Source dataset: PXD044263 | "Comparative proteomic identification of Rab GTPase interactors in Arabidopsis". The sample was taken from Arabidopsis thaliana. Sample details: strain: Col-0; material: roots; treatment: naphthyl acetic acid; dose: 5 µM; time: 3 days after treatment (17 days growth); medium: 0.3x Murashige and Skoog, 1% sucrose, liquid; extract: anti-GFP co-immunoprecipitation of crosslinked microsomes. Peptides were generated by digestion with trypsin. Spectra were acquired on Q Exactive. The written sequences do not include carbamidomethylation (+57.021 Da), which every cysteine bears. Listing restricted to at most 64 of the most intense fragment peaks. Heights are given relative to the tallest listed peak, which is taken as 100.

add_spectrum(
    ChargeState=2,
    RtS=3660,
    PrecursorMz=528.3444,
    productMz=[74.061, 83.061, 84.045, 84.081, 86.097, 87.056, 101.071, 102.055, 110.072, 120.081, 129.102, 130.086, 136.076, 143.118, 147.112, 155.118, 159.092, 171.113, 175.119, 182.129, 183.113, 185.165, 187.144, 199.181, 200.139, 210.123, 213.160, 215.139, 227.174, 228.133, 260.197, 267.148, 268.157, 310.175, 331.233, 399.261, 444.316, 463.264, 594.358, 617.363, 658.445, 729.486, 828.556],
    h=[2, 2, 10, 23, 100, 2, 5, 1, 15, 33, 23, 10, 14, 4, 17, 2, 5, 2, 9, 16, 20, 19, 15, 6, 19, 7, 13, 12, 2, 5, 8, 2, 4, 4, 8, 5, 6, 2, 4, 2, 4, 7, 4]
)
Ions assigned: 147.11: y1 +K, 260.20: y2 +L, 331.23: y3 +A, 444.32: y4 +I, 658.45: y6 +TI, 729.49: y7 +A, 828.56: y8 +V, 228.13: b2 +QV, 129.10: y1-H2O, 130.09: y1-NH3, 210.12: b2-H2O, 310.18: b3-NH3, 594.36: b6-H2O, 101.07: a1, 200.14: a2, 143.12: int. VA-CO, 171.11: int. VA, 187.14: int. TI-CO, 199.18: int. II-CO, 215.14: int. TI, 227.17: int. II, 399.26: int. ATII, 74.06: imm(T), 84.05: imm(Q-NH3), 84.08: imm(K-NH3), 86.10: imm(L/I)
Best hit: QVVATIIALK
Confidence: very strong, 99%
Next best: n/a
Modifications: none
Calculated monoisotopic mass: 1054.6750 Da
Bonds covered: 7 of 9
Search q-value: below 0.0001
Precursor neutral mass: 1054.674 Da
Order not shown by the fragments: Q1-V2, T5-I6